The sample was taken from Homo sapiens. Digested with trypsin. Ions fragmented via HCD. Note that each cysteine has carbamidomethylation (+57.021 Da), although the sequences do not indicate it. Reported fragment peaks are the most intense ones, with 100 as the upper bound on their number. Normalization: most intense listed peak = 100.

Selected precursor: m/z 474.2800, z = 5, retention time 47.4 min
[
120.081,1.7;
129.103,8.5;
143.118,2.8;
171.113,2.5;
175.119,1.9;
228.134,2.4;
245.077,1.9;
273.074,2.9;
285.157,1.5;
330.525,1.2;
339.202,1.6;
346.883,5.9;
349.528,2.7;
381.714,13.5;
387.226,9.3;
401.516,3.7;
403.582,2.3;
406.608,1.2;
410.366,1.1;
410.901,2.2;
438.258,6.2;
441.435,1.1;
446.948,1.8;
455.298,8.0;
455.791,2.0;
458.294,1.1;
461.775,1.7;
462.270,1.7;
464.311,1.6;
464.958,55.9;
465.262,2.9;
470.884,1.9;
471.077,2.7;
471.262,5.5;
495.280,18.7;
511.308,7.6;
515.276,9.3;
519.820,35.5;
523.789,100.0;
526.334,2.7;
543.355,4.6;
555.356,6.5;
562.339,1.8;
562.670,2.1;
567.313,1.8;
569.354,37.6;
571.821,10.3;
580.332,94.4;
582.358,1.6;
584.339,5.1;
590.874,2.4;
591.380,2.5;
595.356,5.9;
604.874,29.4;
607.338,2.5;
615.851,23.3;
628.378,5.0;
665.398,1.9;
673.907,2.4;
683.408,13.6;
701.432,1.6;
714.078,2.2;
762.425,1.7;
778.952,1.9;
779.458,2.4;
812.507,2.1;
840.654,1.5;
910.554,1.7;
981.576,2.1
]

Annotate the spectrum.
* 143.118 = internal-VA-CO
* 171.113 = internal-VA
* 175.119 = y1
* 228.134 = internal-VQ
* 285.157 = internal-LGN
* 330.525 = y8+++
* 346.883 = b10+++
* 349.528 = y9+++
* 381.714 = y6++
* 387.226 = y10+++
* 403.582 = b12+++
* 410.901 = y11+++
* 438.258 = y7++
* 455.298 = internal-VKVQ
* 455.791 = b9++
* 470.884 = p-NH3^5
* 471.262 = b5
* 495.280 = y8++
* 511.308 = b10-NH3++
* 515.276 = y9-NH3++
* 519.820 = b10++
* 523.789 = y9++
* 562.339 = y15+++
* 562.670 = y15+++ isotope
* 567.313 = b6-NH3
* 569.354 = b11++
* 571.821 = y10-NH3++
* 580.332 = y10++
* 584.339 = b6
* 595.356 = y16+++
* 604.874 = b12++
* 607.338 = y11-NH3++
* 615.851 = y11++
* 665.398 = b7-H2O
* 683.408 = b7
* 714.078 = y20+++
* 762.425 = y6
* 778.952 = y14++
* 779.458 = y14++ isotope

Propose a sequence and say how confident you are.
KVADGLVKVQVALGNISSKRER (90%)

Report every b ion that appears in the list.
b5, b6, b7, b9, b10, b11 and b12.

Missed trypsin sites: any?
4 (after K1, K8, K19 and R20).

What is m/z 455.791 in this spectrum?
It is b9++ at m/z 455.791: the first 9 residues (KVADGLVKV), charge 2+.

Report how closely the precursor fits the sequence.
Expected m/z 474.2824; deviation -5.1 ppm.